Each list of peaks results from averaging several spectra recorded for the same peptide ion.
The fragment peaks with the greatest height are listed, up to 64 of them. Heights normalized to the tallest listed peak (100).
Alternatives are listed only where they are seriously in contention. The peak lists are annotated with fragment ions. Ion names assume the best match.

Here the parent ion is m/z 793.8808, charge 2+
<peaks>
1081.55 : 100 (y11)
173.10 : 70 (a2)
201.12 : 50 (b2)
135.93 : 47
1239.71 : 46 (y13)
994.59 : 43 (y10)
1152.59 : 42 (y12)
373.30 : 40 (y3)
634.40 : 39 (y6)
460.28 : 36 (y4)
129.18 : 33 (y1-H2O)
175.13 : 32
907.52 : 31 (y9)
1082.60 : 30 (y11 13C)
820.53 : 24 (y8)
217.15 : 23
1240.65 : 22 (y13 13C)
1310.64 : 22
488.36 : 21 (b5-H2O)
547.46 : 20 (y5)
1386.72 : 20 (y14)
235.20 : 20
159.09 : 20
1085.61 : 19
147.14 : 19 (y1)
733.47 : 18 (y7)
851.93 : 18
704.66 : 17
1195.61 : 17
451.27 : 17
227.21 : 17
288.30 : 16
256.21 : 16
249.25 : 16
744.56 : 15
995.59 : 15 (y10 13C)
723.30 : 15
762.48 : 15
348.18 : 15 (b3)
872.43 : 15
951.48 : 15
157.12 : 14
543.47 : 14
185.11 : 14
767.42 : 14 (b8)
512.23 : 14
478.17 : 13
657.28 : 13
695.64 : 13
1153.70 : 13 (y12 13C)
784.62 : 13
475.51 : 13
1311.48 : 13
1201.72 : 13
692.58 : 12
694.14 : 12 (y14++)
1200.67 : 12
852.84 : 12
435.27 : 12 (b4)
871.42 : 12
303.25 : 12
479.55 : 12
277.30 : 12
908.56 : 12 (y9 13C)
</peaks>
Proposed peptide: SLFSASSSSVSSSPEK - very strong, 99%
Modifications: none; Theoretical neutral mass: 1585.7471 Da; Explained intensity: 56%; Order not fixed by the main ion series: S1-L2, P14-E15

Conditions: Species: Zea mays. Spectra were acquired by HCD fragmentation. Fragment m/z values are accurate only to about 0.5.